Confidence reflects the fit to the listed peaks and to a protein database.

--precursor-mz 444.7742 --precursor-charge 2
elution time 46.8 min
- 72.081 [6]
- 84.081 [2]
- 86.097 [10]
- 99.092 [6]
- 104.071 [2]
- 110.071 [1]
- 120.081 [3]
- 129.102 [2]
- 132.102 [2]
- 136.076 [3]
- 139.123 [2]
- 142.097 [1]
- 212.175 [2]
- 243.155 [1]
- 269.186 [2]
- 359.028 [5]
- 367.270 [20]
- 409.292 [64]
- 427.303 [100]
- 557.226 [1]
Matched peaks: [(132.10, "y1 +L"), (72.08, "imm V"), (84.08, "imm K-NH3"), (86.10, "imm L/I")]
ID: VTKLVTDL, 0.60; alternatively another sequence or form, 0.40
Measured neutral mass: 887.534 Da

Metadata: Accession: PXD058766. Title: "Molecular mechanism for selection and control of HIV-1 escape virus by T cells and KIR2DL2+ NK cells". Species in the dataset: Homo sapiens and Human immunodeficiency virus 1. Sample details: strain: CD4.221-C*12:02; material: B lymphoblastoid cells; treatment: HIV-1 NL4-3 PolV472A infection; genotype: virus Pol V472A mutant; time: 3 days post infection; extract: HLA class I peptides (W6/32 immunoprecipitation); fraction: odd fraction pool. No protease step here; the peptides were measured undigested. For these measurements the instrument was Q Exactive HF.